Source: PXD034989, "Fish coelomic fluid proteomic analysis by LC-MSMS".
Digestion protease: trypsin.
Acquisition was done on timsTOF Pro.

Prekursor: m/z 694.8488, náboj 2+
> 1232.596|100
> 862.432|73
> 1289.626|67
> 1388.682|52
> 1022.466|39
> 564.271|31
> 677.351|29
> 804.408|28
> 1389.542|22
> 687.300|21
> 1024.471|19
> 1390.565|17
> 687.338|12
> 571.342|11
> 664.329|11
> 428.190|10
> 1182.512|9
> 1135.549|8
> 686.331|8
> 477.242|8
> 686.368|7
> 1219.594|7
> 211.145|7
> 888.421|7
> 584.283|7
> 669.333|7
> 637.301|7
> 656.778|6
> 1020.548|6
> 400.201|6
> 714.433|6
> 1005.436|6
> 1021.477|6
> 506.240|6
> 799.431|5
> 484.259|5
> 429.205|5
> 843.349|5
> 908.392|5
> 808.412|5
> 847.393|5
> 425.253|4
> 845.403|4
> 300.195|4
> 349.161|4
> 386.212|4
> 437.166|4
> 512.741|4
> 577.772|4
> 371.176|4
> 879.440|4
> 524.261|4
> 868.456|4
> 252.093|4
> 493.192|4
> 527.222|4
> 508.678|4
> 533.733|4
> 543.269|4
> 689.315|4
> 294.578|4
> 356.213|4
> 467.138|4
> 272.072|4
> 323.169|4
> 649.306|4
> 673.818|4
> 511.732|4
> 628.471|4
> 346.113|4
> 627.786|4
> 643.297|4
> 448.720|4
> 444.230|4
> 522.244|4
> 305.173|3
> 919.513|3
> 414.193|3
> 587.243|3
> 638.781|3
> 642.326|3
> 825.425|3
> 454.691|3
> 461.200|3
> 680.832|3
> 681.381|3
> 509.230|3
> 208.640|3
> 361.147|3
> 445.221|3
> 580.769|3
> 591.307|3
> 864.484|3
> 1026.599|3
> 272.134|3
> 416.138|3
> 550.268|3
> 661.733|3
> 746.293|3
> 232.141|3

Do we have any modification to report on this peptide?
Yes, as follows: carbamidomethylation on C5.

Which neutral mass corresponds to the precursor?
From (m/z − 1.00728) × 2 we get 1387.683 Da.

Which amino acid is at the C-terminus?
It is arginine (R).

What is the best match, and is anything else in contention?
#1 VGPLC[+57.0215]GQLSSTNR: 0.99

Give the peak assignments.
ion	m/z
int(PL)	211.145
y2-NH3	272.134
int(PLC[+57.0215])	371.176
y4	477.242
y9++	511.732
y5	564.271
b6	584.283
int(PLC[+57.0215]GQL)	669.333
y6	677.351
prec-NH3++	686.331
b8-NH3	808.412
b8	825.425
y8-NH3	845.403
y8	862.432
y9-NH3	1005.436
y9	1022.466
y10	1135.549
y11	1232.596
y12	1289.626
prec	1388.682